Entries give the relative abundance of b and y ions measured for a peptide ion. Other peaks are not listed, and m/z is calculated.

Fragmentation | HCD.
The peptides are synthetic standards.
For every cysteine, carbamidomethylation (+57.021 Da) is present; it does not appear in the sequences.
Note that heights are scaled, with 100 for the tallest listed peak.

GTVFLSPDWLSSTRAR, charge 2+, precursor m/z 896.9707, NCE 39
159.076	17.7 "b2"
175.119	43.1 "y1"
246.156	15.7 "y2"
258.145	43.1 "b3"
405.213	21.6 "b4"
488.770	100.0 "y8(2+)"
503.305	3.9 "y4"
546.283	7.8 "y9(2+)"
590.337	7.8 "y5"
594.810	25.5 "y10(2+)"
638.326	27.4 "y11(2+)"
677.369	15.7 "y6"
694.868	9.8 "y12(2+)"
768.402	15.7 "y13(2+)"
790.453	9.8 "y7"
817.936	3.9 "y14(2+)"
976.532	37.3 "y8"
1091.559	5.9 "y9"
1188.612	27.4 "y10"
1275.644	13.7 "y11"
1388.728	3.9 "y12"

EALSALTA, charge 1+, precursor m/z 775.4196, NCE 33
191.103	43.6 "y2"
201.087	100.0 "b2"
304.187	10.3 "y3"
314.171	76.9 "b3"
401.203	35.9 "b4"
462.256	5.1 "y5"
472.240	96.1 "b5"
585.324	23.1 "b6"
686.372	7.7 "b7"

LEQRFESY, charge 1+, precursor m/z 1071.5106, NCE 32
182.081	2.0 "y1"
243.134	8.0 "b2"
269.113	3.0 "y2"
371.193	6.0 "b3"
527.294	27.0 "b4"
545.224	2.0 "y4"
674.362	5.0 "b5"
701.325	6.0 "y5"
803.405	30.0 "b6"
829.384	100.0 "y6"
890.437	9.0 "b7"
958.427	2.0 "y7"